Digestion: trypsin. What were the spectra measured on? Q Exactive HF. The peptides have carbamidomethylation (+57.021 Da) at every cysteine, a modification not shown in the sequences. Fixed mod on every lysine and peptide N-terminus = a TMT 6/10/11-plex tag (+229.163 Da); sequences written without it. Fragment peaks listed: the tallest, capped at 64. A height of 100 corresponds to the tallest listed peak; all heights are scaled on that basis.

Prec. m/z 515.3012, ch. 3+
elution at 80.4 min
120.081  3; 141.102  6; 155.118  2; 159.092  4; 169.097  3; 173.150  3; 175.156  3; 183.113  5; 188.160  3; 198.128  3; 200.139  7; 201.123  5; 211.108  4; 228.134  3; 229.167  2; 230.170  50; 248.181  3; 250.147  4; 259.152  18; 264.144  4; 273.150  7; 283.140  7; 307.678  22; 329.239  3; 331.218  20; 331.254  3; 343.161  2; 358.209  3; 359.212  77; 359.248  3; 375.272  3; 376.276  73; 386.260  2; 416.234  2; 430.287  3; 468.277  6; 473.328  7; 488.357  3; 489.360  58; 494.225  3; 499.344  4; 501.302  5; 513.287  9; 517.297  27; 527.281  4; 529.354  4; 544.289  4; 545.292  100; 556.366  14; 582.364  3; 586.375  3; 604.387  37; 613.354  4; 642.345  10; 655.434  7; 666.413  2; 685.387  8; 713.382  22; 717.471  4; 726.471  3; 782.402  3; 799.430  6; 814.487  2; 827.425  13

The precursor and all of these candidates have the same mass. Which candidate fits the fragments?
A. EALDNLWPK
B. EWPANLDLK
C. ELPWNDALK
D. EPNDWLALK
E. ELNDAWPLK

Option: B; peptide: EWPANLDLK.

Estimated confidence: 0.99
Peak labels: y1 (376.276), y2 (489.360), y3 (604.387), y4 (717.471), b1 (359.212), b2 (545.292), b3 (642.345), b4 (713.382), b5 (827.425), y1-NH3 (359.248), y3-H2O (586.375), y5-NH3 (814.487), b2-H2O (527.281), a1 (331.218), a2 (517.297), a4 (685.387), a5 (799.430), internal PA-CO (141.102), internal PA (169.097), internal NL-CO (200.139), internal NL (228.134), internal PAN (283.140), internal NLD (343.161), immonium W (159.092), cleaved tag (230.170)